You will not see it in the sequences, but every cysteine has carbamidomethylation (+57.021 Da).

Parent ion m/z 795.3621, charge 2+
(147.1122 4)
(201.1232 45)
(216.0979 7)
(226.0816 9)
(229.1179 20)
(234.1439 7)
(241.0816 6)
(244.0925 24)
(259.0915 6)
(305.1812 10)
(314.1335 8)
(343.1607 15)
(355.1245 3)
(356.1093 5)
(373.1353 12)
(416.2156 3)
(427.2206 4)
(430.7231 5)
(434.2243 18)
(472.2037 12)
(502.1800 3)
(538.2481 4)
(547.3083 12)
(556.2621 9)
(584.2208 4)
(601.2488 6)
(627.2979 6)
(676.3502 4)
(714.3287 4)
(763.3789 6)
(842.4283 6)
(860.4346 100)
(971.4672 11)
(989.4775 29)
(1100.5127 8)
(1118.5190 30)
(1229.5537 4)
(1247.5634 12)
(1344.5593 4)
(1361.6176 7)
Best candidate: DLNEEEPSEIEASK
Reliability: firm, 99%
Alternatives: none
Modified residues: none; Formula: C65H104N16O30; Calculated mass: 1588.7104 Da; Share of listed intensity explained: 95%; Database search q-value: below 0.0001; Organism: Bdellovibrio bacteriovorus; Order not shown by the fragments: D1-L2
What each peak is:
| m/z | ion |
|---|---|
| 147.1122 | y(1)+ |
| 234.1439 | y(2)+ |
| 305.1812 | y(3)+ |
| 434.2243 | y(4)+ |
| 547.3083 | y(5)+ |
| 676.3502 | y(6)+ |
| 763.3789 | y(7)+ |
| 860.4346 | y(8)+ |
| 430.7231 | y(8)++ |
| 989.4775 | y(9)+ |
| 1118.5190 | y(10)+ |
| 1247.5634 | y(11)+ |
| 229.1179 | b(2)+ |
| 343.1607 | b(3)+ |
| 472.2037 | b(4)+ |
| 601.2488 | b(5)+ |
| 416.2156 | y(4)-H2O+ |
| 842.4283 | y(8)-H2O+ |
| 971.4672 | y(9)-H2O+ |
| 1100.5127 | y(10)-H2O+ |
| 1229.5537 | y(11)-H2O+ |
| 584.2208 | b(5)-NH3+ |
| 201.1232 | a(2)+ |
| 216.0979 | int NE-CO |
| 226.0816 | int NE-H2O |
| 241.0816 | int EE-H2O |
| 244.0925 | int NE |
| 259.0915 | int EE |
| 314.1335 | int EPS |
| 355.1245 | int NEE-H2O |
| 373.1353 | int NEE |
| 427.2206 | int PSEI |
| 502.1800 | int NEEE |
| 556.2621 | int PSEIE |
| 627.2979 | int PSEIEA |

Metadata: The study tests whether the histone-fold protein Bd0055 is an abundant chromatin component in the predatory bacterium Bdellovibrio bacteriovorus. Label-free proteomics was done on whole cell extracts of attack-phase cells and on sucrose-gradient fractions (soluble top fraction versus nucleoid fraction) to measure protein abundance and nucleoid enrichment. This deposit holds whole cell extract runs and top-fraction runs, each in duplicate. enzyme=trypsin. Precursor fragmentation: HCD.